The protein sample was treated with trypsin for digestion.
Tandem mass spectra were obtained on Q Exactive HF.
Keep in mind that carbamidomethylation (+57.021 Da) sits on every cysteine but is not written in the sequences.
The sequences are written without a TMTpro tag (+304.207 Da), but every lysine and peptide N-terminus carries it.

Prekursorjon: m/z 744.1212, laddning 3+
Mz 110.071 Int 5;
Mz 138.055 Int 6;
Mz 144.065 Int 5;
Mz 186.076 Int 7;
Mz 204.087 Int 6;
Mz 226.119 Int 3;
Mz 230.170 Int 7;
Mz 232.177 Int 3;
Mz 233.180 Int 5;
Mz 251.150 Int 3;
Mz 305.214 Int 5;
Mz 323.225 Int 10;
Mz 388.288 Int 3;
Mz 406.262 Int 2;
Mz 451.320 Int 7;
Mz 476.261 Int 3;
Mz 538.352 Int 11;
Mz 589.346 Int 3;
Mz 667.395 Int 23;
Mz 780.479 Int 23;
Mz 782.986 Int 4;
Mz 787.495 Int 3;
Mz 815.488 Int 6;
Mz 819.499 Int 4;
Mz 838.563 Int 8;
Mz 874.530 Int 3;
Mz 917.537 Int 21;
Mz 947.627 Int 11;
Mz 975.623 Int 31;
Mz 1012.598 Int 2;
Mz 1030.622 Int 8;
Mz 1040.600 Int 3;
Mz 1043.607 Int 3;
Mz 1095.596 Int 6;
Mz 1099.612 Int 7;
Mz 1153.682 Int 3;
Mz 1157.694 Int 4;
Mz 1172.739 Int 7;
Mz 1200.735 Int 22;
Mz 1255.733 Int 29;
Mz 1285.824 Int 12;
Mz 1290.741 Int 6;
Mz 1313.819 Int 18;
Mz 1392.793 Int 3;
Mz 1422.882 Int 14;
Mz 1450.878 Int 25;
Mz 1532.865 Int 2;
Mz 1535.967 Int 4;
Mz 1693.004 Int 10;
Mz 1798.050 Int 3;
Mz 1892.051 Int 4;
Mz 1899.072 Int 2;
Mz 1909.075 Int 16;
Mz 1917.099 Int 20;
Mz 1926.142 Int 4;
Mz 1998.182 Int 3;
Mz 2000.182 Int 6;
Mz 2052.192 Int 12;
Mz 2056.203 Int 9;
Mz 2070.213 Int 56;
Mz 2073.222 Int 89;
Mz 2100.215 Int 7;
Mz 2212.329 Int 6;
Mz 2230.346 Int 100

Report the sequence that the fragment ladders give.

Precursor record: m/z 744.1212 | charge 3+ | neutral mass 2229.342 Da.

y ions: C-terminus first, starting mass water plus a proton (19.018):
y1 451.320: +432.302 = K(+304.21)
y2 538.352: +87.032 = S
y3 667.395: +129.043 = E
y4 780.479: +113.084 = L/I
y5 917.537: +137.058 = H
y6 1030.622: +113.085 = L/I
y8 1255.733: +225.111 = a gap (could be P + Q, in either order)
y9 1392.793: +137.060 = H
Final y -> MH+: 837.56 = a gap (could be K(+304.21) + T, after taking off the terminal +304.21, in either order)

The b series is read from the N-terminus and starts from a proton (1.007):
b1 406.262: +405.255 = T with the terminal +304.21
b2 838.563: +432.301 = K(+304.21)
b3 975.623: +137.060 = H
b5 1200.735: +225.112 = a gap (could be P + Q, in either order)
b6 1313.819: +113.084 = L/I
b7 1450.878: +137.059 = H
b9 1693.004: +242.126 = a gap (could be E + L/I, in either order)
Delta mass, final b ion to full peptide (MH+ minus water): 519.33 = a gap (could be K(+304.21) + S, in either order)

These steps get as far as TKH[225.112]LHLESK, leaving the gaps open. Any L could be I.

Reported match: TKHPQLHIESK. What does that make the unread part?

225.112 = PQ (calculated 225.111)
Total: 2229.342 Da calculated, 2229.342 Da from the precursor.

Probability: 99%
Assigned peaks: 110.071 [imm. H], 305.214 [intact tag], 406.262 [b1], 451.320 [y1], 476.261 [internal HPQL], 538.352 [y2], 589.346 [internal PQLHI], 667.395 [y3], 780.479 [y4], 838.563 [b2], 917.537 [y5], 947.627 [a3], 975.623 [b3], 1030.622 [y6], 1172.739 [a5], 1200.735 [b5], 1255.733 [y8], 1285.824 [a6], 1313.819 [b6], 1392.793 [y9], 1422.882 [a7], 1450.878 [b7], 1693.004 [b9], 2230.346 [prec]